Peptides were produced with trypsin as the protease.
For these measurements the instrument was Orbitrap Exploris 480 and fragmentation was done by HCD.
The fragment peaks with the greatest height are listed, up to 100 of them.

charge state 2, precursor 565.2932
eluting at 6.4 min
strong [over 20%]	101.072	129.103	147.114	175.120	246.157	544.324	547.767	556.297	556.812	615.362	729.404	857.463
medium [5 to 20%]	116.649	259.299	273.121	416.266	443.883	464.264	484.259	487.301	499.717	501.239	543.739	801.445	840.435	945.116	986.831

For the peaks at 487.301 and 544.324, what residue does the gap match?
Between the peaks lies a gap of 57.023, matching glycine (G), for which the residue mass is 57.021.

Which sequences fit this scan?
GSQQNAGAAVAR
Probability: 0.99
Alternatives: none found

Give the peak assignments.
  175.12 y1
  246.16 y2
  416.27 y4
  487.30 y5
  544.32 y6
  615.36 y7
  729.40 y8
  857.46 y9
  273.12 b3
  840.44 y9-NH3
  101.07 immonium Q

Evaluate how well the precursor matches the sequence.
The error is +7.3 ppm, given a calculated m/z of 565.2891.